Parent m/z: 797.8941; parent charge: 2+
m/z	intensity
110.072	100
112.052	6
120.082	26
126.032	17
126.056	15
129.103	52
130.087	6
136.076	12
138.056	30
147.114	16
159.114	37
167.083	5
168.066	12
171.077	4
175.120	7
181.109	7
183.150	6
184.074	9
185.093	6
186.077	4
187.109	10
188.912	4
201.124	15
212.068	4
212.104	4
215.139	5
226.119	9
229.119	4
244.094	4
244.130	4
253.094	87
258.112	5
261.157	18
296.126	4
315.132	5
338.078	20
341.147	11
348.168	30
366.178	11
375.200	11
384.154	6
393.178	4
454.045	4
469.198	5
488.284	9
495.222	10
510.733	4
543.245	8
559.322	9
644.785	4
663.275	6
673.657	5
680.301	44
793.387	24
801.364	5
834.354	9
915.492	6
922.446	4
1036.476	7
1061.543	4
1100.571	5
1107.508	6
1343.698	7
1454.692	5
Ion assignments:
147.11  y1
261.16  y2
375.20  y3
488.28  y4
559.32  y5
915.49  y8
1100.57  y10
253.09  b2
366.18  b3
495.22  b4
680.30  b6
793.39  b7
1036.48  b9
1107.51  b10
129.10  y1-H2O
130.09  y1-NH3
244.13  y2-NH3
348.17  b3-H2O
663.28  b6-NH3
201.12  internal DI-CO
229.12  internal DI
244.09  internal EN
315.13  internal ENA
110.07  immonium H
Proposed sequence: HDIENAIQDALNNK
Confidence in the match: 99%
Modifications: none
Calculated mass: 1593.7747 Da
Bonds covered: 10 of 13
Source protein: Protein disulfide-isomerase (A0A913YKW8)
Species: Exaiptasia diaphana
Observed mass: 1593.774 Da
Order taken from the database: H1-D2, N5-A6, Q8-D9

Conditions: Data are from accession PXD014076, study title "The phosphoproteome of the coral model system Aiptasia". The sample was sourced from Exaiptasia diaphana. Phosphoproteomics of the sea anemone Aiptasia comparing aposymbiotic (symbiont-free) and symbiotic anemones. The sample: material: whole anemones; extract: TiO2 phosphopeptide enrichment after high pH fractionation. Enzymatic digestion was performed using trypsin. The peak lists were processed by MaxQuant, which moves fragments of known charge to their 1+ m/z.